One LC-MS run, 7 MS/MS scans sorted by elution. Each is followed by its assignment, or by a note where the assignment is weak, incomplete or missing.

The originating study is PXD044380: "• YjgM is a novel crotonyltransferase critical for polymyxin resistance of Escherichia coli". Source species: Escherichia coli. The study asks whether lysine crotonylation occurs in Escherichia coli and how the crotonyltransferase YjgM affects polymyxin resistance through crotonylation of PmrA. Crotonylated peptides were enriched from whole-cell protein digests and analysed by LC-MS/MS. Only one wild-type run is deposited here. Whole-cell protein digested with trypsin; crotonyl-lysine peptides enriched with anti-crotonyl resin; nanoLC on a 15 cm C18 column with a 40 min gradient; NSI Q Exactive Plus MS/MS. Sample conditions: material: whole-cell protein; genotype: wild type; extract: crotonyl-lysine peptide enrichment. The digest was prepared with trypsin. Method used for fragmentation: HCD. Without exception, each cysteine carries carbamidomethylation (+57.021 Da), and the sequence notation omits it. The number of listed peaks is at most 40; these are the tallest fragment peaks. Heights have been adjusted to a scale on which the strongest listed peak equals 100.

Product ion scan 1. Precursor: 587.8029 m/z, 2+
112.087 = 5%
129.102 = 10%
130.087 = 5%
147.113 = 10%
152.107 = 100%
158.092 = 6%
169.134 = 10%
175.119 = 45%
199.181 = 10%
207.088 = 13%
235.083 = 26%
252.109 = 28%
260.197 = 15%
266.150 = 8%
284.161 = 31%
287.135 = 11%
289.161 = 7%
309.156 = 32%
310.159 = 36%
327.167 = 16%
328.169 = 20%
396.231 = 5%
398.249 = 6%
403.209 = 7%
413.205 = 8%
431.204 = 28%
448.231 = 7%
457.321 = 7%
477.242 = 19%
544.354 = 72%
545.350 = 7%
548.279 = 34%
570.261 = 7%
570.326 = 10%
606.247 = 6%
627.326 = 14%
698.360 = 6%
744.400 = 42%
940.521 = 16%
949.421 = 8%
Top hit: M(ox)SK(cr)PIVMER
Conf.: 0.35
Explained peaks: 175.12: y1; 744.40: y6; 940.52: y7; 431.20: b3; 158.09: y1-17; 287.14: y2-17; 112.09: imm R-17

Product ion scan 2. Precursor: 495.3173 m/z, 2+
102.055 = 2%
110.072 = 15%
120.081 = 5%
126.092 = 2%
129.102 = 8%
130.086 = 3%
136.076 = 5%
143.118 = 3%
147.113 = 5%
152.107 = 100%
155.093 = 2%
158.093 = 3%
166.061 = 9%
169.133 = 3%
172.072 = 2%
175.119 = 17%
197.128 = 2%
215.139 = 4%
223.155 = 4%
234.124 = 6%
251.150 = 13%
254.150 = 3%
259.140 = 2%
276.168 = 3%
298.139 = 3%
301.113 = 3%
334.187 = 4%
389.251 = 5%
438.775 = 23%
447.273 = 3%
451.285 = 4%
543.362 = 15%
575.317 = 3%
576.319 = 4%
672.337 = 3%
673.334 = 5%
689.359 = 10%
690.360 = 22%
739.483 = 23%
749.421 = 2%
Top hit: IHK(cr)GLVVR
Conf.: 0.75
Explained peaks: 175.12: y1; 543.36: y5; 739.48: y6; 438.78: y7^2; 251.15: b2; 447.27: b3; 158.09: y1-17; 223.16: a2; 110.07: imm H

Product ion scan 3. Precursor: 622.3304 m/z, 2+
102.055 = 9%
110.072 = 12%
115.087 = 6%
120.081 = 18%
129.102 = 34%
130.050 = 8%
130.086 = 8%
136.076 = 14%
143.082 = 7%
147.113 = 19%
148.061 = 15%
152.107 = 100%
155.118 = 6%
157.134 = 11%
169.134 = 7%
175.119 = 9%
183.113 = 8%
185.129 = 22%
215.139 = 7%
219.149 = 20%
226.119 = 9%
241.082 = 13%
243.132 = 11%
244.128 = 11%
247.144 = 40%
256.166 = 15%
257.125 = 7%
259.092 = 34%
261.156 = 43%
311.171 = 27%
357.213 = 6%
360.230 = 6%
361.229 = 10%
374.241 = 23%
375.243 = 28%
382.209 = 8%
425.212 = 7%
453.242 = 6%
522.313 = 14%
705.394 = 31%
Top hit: unassigned

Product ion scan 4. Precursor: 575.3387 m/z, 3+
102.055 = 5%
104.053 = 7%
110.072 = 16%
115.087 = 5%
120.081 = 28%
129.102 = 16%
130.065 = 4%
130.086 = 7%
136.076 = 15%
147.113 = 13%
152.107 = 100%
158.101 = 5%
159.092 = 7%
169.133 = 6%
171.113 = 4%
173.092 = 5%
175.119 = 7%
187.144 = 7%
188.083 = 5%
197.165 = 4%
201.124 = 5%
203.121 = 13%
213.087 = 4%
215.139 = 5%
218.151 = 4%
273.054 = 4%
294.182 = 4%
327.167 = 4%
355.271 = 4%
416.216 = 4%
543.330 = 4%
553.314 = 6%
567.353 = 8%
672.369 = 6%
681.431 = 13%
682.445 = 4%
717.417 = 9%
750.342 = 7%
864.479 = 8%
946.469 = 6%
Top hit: KILPDPK(cr)FGSELLAK
Conf.: 0.90
Explained peaks: 147.11: y1; 218.15: y2; 717.42: y7; 864.48: y8; 355.27: b3; 567.35: b5; 129.10: y1-18; 130.09: y1-17; 201.12: y2-17; 169.13: b3-18^2; 102.06: imm E; 120.08: imm F

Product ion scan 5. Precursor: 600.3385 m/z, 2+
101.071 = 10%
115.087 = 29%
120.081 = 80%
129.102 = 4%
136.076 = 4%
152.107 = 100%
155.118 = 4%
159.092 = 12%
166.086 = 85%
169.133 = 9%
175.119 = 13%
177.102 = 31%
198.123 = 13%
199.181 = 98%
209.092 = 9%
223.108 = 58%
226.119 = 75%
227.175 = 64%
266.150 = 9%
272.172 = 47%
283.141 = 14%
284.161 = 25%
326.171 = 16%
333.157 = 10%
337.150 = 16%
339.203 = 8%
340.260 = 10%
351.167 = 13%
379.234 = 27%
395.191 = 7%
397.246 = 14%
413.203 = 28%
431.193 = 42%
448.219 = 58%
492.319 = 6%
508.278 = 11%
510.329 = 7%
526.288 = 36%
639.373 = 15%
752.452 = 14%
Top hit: unassigned

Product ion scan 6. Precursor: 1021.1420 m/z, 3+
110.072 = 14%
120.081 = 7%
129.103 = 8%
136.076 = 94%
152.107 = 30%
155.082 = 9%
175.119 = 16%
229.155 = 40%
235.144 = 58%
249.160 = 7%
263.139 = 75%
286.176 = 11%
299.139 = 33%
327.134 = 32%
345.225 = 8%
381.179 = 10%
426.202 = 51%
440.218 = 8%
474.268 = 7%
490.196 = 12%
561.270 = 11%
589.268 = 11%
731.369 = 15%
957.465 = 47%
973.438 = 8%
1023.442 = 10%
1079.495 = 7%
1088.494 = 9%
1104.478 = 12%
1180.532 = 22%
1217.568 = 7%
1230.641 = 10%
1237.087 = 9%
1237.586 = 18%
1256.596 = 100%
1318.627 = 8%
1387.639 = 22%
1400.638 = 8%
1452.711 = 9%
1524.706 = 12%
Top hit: not identified

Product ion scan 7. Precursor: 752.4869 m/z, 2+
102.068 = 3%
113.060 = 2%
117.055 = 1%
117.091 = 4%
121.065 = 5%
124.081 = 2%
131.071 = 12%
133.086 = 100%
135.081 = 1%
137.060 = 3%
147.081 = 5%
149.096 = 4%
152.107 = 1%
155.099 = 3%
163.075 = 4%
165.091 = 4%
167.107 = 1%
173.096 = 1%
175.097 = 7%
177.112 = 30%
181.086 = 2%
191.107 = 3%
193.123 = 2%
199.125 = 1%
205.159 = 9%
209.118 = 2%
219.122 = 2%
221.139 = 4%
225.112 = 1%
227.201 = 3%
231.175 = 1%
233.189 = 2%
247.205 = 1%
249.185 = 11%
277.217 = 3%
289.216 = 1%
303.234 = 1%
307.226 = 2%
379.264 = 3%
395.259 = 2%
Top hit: unknown